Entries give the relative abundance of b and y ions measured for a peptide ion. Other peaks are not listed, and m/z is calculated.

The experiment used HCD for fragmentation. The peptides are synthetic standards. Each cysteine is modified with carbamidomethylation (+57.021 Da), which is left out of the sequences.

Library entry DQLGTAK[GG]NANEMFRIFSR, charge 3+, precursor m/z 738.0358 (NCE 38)
175.12 32 y1+
244.09 100 b2+
262.15 6 y2+
357.18 9 b3+
409.22 11 y3+
413.24 2 y6++
478.76 6 y7++
522.30 11 y4+
543.28 7 y8++
564.28 3 b10++
600.30 11 y9++
635.82 20 y10++
692.84 49 y11++
813.91 29 y12++
849.43 34 y13++
899.95 27 y14++
902.44 4 b15++
928.47 90 y15++
956.51 5 y7+
985.01 39 y16++

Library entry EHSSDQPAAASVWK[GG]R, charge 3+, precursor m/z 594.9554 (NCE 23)
175.12 9 y1+
267.11 13 b2+
302.17 6 y3++
342.63 10 b6++
351.71 7 y4++
354.14 2 b3+
391.16 46 b7++
395.22 13 y5++
417.26 15 y2+
426.68 66 b8++
430.74 18 y6++
462.20 76 b9++
466.26 14 y7++
497.71 35 b10++
541.23 14 b11++
550.30 32 y9++
556.20 5 b5+
590.77 2 b12++
603.34 100 y3+
614.33 2 y10++
683.80 2 b13++
684.26 64 b6+
702.40 32 y4+
715.36 3 y12++
758.88 20 y13++
789.44 67 y5+
804.87 4 b14++
852.35 16 b8+
860.47 49 y6+
923.39 16 b9+
931.51 49 y7+
994.42 8 b10+
1002.55 7 y8+
1081.45 4 b11+
1099.60 5 y9+
1180.52 3 b12+

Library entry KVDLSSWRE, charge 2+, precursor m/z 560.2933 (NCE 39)
148.06 4 y1+
228.17 7 b2+
304.16 5 y2+
343.20 8 b3+
490.24 6 y3+
577.27 12 y4+
630.35 4 b6+
664.30 36 y5+
777.39 67 y6+
892.42 100 y7+
991.48 51 y8+

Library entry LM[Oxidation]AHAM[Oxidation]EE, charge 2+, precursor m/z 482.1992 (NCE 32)
148.06 100 y1+
261.13 28 b2+
344.15 50 b6++
469.22 28 b4+
540.26 65 b5+
632.23 33 y5+
687.30 51 b6+
703.27 51 y6+
816.34 33 b7+
850.31 42 y7+

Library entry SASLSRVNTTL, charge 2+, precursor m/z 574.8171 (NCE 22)
132.10 27 y1+
159.08 65 b2+
233.15 100 y2+
246.11 37 b3+
334.20 27 y3+
359.19 14 b4+
408.22 8 b8++
446.22 6 b5+
448.24 20 y4+
452.27 4 y8++
458.75 41 b9++
495.78 69 y9++
509.27 76 b10++
531.30 6 y10++
547.31 8 y5+
602.33 22 b6+
701.39 43 b7+
703.41 16 y6+
790.44 69 y7+
815.44 45 b8+
903.53 25 y8+
916.48 71 b9+
990.56 67 y9+
1017.53 25 b10+

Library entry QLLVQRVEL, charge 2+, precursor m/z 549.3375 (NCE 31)
132.10 10 y1+
242.15 32 b2+
261.14 3 y2+
355.23 18 b3+
372.22 6 y6++
428.77 2 y7++
454.30 2 b4+
483.79 15 b8++
516.31 23 y4+
644.37 84 y5+
738.46 1 b6+
743.44 71 y6+
837.53 3 b7+
856.53 100 y7+
966.57 1 b8+
969.61 7 y8+